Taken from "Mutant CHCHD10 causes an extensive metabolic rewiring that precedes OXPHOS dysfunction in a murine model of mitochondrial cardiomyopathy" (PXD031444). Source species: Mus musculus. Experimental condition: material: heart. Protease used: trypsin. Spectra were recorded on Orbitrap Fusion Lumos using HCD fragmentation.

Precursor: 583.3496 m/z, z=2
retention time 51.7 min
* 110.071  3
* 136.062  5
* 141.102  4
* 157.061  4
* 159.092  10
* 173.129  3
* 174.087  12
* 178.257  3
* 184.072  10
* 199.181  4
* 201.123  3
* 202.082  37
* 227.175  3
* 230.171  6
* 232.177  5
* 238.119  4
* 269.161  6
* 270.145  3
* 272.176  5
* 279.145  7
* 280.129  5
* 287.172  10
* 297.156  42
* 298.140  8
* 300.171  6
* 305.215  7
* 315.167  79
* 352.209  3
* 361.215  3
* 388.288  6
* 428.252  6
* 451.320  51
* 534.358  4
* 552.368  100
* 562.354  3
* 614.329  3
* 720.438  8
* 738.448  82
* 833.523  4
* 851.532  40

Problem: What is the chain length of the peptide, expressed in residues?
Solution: A total of 7 residues.

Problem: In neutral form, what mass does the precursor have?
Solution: 1164.685 Da, the result of (m/z minus 1.00728) times 2.

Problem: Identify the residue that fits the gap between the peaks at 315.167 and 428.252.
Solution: gap=113.085; residue=leucine or isoleucine (L/I); residue mass=113.084

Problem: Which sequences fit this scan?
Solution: NSILWTK(tmtpro)
Estimated confidence: confident, 98%

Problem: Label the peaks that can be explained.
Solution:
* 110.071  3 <?>
* 136.062  5 <?>
* 141.102  4 <?>
* 157.061  4 <?>
* 159.092  10 <Imm-W>
* 173.129  3 <SI-CO internal>
* 174.087  12 <a2>
* 178.257  3 <?>
* 184.072  10 <b2-H2O>
* 199.181  4 <IL-CO internal>
* 201.123  3 <SI internal>
* 202.082  37 <b2>
* 227.175  3 <IL internal>
* 230.171  6 <?>
* 232.177  5 <?>
* 238.119  4 <?>
* 269.161  6 <?>
* 270.145  3 <?>
* 272.176  5 <LW-CO internal>
* 279.145  7 <?>
* 280.129  5 <?>
* 287.172  10 <a3>
* 297.156  42 <b3-H2O>
* 298.140  8 <b3-NH3>
* 300.171  6 <LW internal>
* 305.215  7 <whole tag>
* 315.167  79 <b3>
* 352.209  3 <?>
* 361.215  3 <?>
* 388.288  6 <?>
* 428.252  6 <b4>
* 451.320  51 <y1>
* 534.358  4 <y2-H2O>
* 552.368  100 <y2>
* 562.354  3 <?>
* 614.329  3 <b5>
* 720.438  8 <y3-H2O>
* 738.448  82 <y3>
* 833.523  4 <y4-H2O>
* 851.532  40 <y4>